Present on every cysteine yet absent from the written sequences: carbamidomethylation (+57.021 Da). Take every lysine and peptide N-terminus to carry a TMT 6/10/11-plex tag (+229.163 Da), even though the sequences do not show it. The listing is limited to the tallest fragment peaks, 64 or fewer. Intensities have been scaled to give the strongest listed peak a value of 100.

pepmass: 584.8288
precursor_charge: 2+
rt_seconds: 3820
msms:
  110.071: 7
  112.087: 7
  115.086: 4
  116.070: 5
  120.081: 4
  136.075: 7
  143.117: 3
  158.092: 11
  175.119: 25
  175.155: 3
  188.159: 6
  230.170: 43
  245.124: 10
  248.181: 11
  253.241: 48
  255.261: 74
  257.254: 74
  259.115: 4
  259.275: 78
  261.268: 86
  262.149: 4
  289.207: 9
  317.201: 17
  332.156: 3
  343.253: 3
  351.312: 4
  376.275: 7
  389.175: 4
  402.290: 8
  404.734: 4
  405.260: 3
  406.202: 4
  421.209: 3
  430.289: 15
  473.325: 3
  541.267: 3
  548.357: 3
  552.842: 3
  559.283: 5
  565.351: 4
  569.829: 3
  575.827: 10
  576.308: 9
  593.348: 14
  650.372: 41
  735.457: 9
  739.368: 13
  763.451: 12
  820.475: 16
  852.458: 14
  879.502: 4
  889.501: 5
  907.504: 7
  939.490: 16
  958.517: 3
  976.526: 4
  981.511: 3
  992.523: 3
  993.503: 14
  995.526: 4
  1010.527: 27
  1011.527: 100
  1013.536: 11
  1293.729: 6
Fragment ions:
ion	m/z
y1 +R	175.119
y2 +S	262.149
y4 +GS	406.202
y6 +GL	576.308
y7 +Y	739.368
y8 +L	852.458
b1 +S	317.201
b2 +L	430.289
b3 +Y	593.348
b4 +G	650.372
b5 +L	763.451
b6 +G	820.475
b7 +S	907.504
y1-17	158.092
y2-17	245.124
y3-17	332.156
y4-17	389.175
y6-17	559.283
b7-18	889.501
b8-18	976.526
a1	289.207
a2	402.290
a3	565.351
a5	735.457
precursor-18^2	575.827
Imm-R-17	112.087
Imm-Y	136.075
intact tag	230.170
Rank 1: SLYGLGSSR
Estimated probability: 99%
Other contenders: none found
Modifications: only the fixed ones | Calculated monoisotopic mass: 1167.6451 Da | Mass error: -1.7 ppm | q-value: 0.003 | Taxon: Mus musculus | Residues the ladder does not order: none

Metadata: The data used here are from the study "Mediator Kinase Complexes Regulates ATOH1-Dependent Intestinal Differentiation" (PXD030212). This sample is of Mus musculus origin. Organoids lysed in NTEN buffer with protease/phosphatase inhibitors; immunoprecipitation with MED1, MED12, ARID1A or IgG on Protein A/G Dynabeads; TMT isobaric labelling; MS2 acquisition on Orbitrap Exploris 480. Protein digestion was performed with trypsin. The peptides were measured on Orbitrap Exploris 480.